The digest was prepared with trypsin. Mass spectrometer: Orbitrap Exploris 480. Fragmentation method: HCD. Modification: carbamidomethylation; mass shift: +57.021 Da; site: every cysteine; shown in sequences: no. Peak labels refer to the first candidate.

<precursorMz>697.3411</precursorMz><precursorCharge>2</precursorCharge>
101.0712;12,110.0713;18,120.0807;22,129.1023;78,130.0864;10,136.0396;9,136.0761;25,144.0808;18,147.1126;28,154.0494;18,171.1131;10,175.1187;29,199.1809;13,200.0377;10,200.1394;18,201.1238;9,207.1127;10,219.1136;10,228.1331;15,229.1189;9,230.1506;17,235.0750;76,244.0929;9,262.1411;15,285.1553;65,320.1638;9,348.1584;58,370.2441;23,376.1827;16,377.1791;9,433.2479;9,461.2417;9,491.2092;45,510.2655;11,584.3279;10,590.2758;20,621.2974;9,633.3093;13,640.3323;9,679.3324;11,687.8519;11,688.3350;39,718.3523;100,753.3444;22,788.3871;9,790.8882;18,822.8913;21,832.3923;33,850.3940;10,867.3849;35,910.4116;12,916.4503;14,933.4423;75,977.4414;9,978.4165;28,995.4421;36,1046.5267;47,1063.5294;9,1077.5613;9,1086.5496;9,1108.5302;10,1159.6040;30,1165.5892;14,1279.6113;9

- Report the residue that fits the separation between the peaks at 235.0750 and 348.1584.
  The distance between the peaks is 113.0834, which fits the residue mass of leucine or isoleucine (L/I), 113.0841.

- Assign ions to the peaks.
  718.3523 -> y6, 235.0750 -> b2, 933.4423 -> y8, 348.1584 -> b3, 1046.5267 -> y9, 688.3350 -> p-H2O^2, 832.3923 -> y7, 1159.6040 -> y10, 175.1187 -> y1, 136.0761 -> Y immonium, 621.2974 -> y5, 433.2479 -> a4, 320.1638 -> a3, 461.2417 -> b4

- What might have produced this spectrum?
  SM(ox)IITNPPYGER, 0.99

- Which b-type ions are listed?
  b2, b3 and b4.

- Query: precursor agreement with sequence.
  By calculation the m/z is 697.3427, which means an error of -2.2 ppm.

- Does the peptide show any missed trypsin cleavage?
  No missed cleavages.